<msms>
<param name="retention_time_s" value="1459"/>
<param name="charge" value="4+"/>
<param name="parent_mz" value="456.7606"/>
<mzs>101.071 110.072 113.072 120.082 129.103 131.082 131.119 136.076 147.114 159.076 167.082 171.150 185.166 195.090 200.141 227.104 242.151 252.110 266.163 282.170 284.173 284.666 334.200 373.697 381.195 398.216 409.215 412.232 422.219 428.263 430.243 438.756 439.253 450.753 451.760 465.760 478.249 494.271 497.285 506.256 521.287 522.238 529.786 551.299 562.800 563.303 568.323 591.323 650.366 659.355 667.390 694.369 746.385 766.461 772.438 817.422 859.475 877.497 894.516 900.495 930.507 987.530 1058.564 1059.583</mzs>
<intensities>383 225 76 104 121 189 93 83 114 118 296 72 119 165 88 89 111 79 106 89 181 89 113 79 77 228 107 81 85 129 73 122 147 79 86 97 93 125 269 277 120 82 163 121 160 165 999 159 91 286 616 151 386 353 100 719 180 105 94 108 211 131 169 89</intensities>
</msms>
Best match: ASLRYPEIQVVAVNHK
ID confidence: 0.99
Modifications: none
Formula: C82H134N24O23
Intensity explained: 62%
Bond coverage: 12 of 15
Observed mass: 1823.013 Da
Fragment annotation: 101.071 Imm-Q, 110.072 Imm-H, 129.103 y1-H2O, 131.082 a2, 136.076 Imm-Y, 147.114 y1, 159.076 b2, 227.104 internal-PE, 242.151 internal-IQ, 252.110 internal-NH, 266.163 y2-H2O, 284.173 y2, 284.666 y5^2, 334.200 y6^2, 398.216 y3, 409.215 b7^2, 422.219 internal-AVNH, 428.263 b4, 439.253 y8-NH3^2, 465.760 b8^2, 497.285 y4, 529.786 b9^2, 551.299 y5-NH3, 568.323 y5, 591.323 b5, 650.366 y6-NH3, 667.390 y6, 766.461 y7, 817.422 b7, 877.497 y8-NH3, 894.516 y8, 930.507 b8, 1058.564 b9

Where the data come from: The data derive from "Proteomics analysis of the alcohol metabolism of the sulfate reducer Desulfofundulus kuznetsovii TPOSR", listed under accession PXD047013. Source species: Desulfofundulus sp. TPOSR. Experimental condition: strain: TPOSR (DSM 110707); genome: GCF_011393055.1; material: cells; treatment: lactate (20 mM) as electron donor; time: mid-exponential phase. Protease: trypsin. Spectra from Orbitrap Exploris 480, fragmentation method HCD.